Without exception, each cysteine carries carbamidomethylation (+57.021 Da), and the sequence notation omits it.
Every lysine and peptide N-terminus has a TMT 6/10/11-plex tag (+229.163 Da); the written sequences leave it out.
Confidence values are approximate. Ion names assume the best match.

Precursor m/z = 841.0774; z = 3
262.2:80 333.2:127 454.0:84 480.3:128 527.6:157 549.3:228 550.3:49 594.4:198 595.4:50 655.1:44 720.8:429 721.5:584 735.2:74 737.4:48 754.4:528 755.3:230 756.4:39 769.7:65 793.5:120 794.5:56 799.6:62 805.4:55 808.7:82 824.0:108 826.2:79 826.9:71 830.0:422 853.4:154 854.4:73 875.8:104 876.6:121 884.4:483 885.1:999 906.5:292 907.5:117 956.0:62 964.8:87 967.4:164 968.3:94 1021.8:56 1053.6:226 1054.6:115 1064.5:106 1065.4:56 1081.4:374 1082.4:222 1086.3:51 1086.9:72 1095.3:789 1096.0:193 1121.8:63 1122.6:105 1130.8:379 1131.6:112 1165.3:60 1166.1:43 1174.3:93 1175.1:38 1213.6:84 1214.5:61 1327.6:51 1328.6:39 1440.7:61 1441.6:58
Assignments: b16^2 = 1095.3, y6 = 754.4, b13^2 = 884.4, b10^2 = 720.8, b17^2 = 1130.8, y9 = 1081.4, b6 = 906.5, y6 13C = 755.3, b3 = 549.3, b7 = 1053.6, y9 13C = 1082.4, y5 = 594.4, y8 = 967.4, y7 = 853.4, y4 = 480.3, y3 = 333.2, b5 = 793.5, b6 13C = 907.5, b7 13C = 1054.6, y9-17 = 1064.5, y8 13C = 968.3, b18^2 = 1174.3, b14^2 = 964.8, b8 = 1213.6, b6^2 = 454.0, y13^2 = 808.7, y2 = 262.2, y7 13C = 854.4, b8 13C = 1214.5, b10 = 1440.7, b10 13C = 1441.6, b5 13C = 794.5, y9-17 13C = 1065.4, b9 = 1327.6, y5 13C = 595.4, b3 13C = 550.3, y6-17 = 737.4, b9 13C = 1328.6
Likeliest peptide: STMPFLFCNINNVCNFASR - almost certain
Mods: only the fixed ones | Error: +7.5 ppm | Share of listed intensity explained: 63% | Cleavages seen: 15 of 18 | Source protein: Collagen alpha-1(IV) chain (COL4A1, P02462) | Protein's organism: Homo sapiens | Cleavage: one end was not made by the enzyme | Residues whose order the peaks leave open: S1-M3, P4-F5

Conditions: The sample comes from Homo sapiens. Proteins were digested with trypsin. The spectra come from Orbitrap Fusion, and fragmentation was by CID. Fragment masses are of low resolution, good to about 0.5 m/z.